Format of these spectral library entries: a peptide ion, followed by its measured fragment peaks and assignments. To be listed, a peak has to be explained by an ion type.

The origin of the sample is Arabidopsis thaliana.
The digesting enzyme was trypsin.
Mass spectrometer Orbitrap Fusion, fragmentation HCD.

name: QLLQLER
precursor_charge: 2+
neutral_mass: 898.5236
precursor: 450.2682
mzs: [84.044, 86.096, 101.070, 112.086, 158.092, 175.118, 214.154, 224.138, 225.125, 242.150, 304.161, 355.235, 417.245, 441.263, 528.278, 545.303, 658.387, 771.470]
intensities: [16, 100, 22, 10, 39, 99, 15, 16, 7, 10, 11, 7, 30, 41, 13, 38, 58, 9]
ion: ["E-H2O immonium", "L/I immonium", "a1+", "R-NH3 immonium", "y1-NH3+", "y1+", "a2+", "b2-H2O+", "b2-NH3+", "b2+", "y2+", "b3+", "y3+", "p-H2O++", "y4-NH3+", "y4+", "y5+", "y6+"]
How sure: 0.99

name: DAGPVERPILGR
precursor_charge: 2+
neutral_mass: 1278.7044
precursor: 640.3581
mzs: [112.086, 155.080, 158.091, 159.075, 169.132, 175.118, 187.070, 197.127, 215.113, 232.139, 244.090, 328.198, 341.140, 345.222, 356.233, 510.302, 518.817, 538.813, 547.326, 555.359, 574.334, 582.844, 631.351, 631.846, 694.432, 725.357, 823.474, 907.495, 922.549, 935.492, 1019.600, 1048.572, 1076.616, 1077.597, 1105.596]
intensities: [1, 1, 2, 3, 2, 7, 2, 1, 2, 2, 1, 2, 1, 2, 8, 9, 3, 7, 6, 13, 1, 100, 7, 11, 4, 3, 8, 1, 4, 1, 3, 3, 3, 1, 5]
ion: ["R-NH3 immonium", "int(GP)", "y1-NH3+", "a2+", "int(PV-CO)", "y1+", "b2+", "int(PV)", "y2-NH3+", "y2+", "b3+", "y3-NH3+", "b4+", "y3+", "y6++", "y9-NH3++", "y9++", "y10-NH3++", "y10++", "y5+", "y11-NH3++", "y11++", "p-H2O++", "p-NH3++", "y6-NH3+", "b7+", "y7-NH3+", "a9+", "y8-NH3+", "b9+", "y9-NH3+", "b10+", "y10-NH3+", "a11+", "b11+"]
How sure: 0.99

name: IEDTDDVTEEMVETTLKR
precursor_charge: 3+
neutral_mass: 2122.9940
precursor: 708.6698
mzs: [175.119, 208.653, 215.139, 243.134, 303.214, 332.109, 447.134, 618.386, 668.840, 669.345, 747.439, 846.504, 941.430, 977.542, 1106.581, 1235.624, 1336.677, 1488.626]
intensities: [34, 11, 100, 35, 15, 17, 50, 26, 22, 25, 74, 38, 26, 45, 31, 36, 84, 24]
ion: ["y1+", "y3++", "a2+", "b2+", "y2+", "int(DTD)", "int(DTDD)", "y5+", "y11++", "y11++ iso1", "y6+", "y7+", "y16++", "y8+", "y9+", "y10+", "y11+", "b13-H2O+"]
How sure: 0.99